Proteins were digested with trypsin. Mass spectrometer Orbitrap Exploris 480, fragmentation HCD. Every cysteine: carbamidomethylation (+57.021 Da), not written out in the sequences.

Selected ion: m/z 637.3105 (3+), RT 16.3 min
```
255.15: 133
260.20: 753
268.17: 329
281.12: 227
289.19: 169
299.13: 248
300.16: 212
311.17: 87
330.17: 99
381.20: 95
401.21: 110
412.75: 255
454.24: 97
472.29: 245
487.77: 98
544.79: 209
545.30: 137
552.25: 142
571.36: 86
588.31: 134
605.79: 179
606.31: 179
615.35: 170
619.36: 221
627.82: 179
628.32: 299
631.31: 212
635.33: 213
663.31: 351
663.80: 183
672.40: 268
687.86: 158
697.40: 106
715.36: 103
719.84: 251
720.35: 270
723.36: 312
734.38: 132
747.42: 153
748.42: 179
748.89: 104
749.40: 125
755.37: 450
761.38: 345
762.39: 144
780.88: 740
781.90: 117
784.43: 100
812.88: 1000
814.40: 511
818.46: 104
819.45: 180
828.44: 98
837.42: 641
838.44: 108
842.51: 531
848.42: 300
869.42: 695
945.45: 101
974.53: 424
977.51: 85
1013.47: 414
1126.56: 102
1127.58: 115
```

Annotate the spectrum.
b3-H2O (268.17); y3 (289.19); int. LDA (300.16); int. TLD (330.17); y7²⁺ (381.20); b4 (401.21); y11²⁺ (605.79); parent-H2O³⁺ (631.31); y12²⁺ (663.31); y13²⁺ (719.84); y13²⁺ M+1 (720.35); y14-CH4SO²⁺ (723.36); y14²⁺ (755.37); y7 (761.38); y15-CH4SO²⁺ (780.88); y8-CH4SO (784.43); y15²⁺ (812.88); y16-CH4SO²⁺ (837.42); y8 (848.42); y16²⁺ (869.42)

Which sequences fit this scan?
ATLDALDSM[+15.9949]KSPEM[+15.9949]VAAK 0.99

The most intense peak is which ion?
mz=812.88; ion=y15²⁺; description=the last 15 residues (DALDSMKSPEMVAAK), charge 2+

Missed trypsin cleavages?
The enzyme failed to cut after K10, giving a count of 1.